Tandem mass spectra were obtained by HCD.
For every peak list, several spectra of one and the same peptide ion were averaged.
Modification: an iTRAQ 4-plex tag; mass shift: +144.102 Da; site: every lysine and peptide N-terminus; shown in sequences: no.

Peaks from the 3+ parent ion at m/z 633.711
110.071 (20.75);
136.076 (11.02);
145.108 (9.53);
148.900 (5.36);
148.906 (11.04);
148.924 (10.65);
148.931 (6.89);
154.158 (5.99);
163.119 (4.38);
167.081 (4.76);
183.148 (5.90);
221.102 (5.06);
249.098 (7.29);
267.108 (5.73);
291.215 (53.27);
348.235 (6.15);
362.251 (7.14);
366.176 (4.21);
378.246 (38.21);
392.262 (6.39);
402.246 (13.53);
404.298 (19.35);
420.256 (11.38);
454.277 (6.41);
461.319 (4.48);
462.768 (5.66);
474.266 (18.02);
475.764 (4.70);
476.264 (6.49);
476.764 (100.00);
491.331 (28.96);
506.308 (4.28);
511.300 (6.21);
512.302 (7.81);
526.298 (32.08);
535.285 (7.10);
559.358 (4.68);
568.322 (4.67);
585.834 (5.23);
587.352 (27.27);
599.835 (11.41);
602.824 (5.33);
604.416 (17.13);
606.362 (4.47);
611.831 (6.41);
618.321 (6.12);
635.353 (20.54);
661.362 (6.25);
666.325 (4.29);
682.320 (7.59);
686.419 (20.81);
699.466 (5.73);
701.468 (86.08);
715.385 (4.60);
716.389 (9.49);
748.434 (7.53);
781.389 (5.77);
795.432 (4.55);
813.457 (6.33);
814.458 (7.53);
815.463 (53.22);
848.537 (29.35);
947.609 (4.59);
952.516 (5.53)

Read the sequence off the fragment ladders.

The 3+ precursor at m/z 633.711 corresponds to a neutral mass of 1898.111 Da.

y series read C-terminus first; origin at water plus a proton (19.018):
y1 291.215: +272.197 = K(+144.10)
y2 378.246: +87.031 = S
y3 491.331: +113.085 = L/I
y4 604.416: +113.085 = L/I
y5 701.468: +97.052 = P
y6 848.537: +147.069 = F
y7 947.609: +99.072 = V
What is left from the last y ion to MH+: 951.51 = a stretch of undetermined residues

Reading from the N-terminal end, the b series starts at a proton (1.007):
b 474.266: +473.259 = a stretch of undetermined residues
b 587.352: +113.086 = L/I
b 686.419: +99.067 = V
b 815.463: +129.044 = E
b 952.516: +137.053 = H

The steps fix [473.259]LVEHVFPLLSK, where a mass stands for residues that they leave open. Each L may be isoleucine.

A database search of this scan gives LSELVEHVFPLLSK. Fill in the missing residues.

Gap 473.259 -> (itraq4)-LSE (473.261)
Total: 1898.112 Da calculated, 1898.111 Da from the precursor.

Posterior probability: 99%
Marked peaks: 291.215 (y1 +K), 378.246 (y2 +S), 491.331 (y3 +L), 604.416 (y4 +L), 701.468 (y5 +P), 848.537 (y6 +F), 947.609 (y7 +V), 474.266 (b3 +LSE), 587.352 (b4 +L), 686.419 (b5 +V), 815.463 (b6 +E), 952.516 (b7 +H), 476.764 (b7²⁺), 526.298 (b8²⁺ +V), 599.835 (b9²⁺ +F), 559.358 (a4), 249.098 (internal EH-H2O), 267.108 (internal EH), 366.176 (internal VEH), 110.071 (H immonium), 145.108 (intact tag)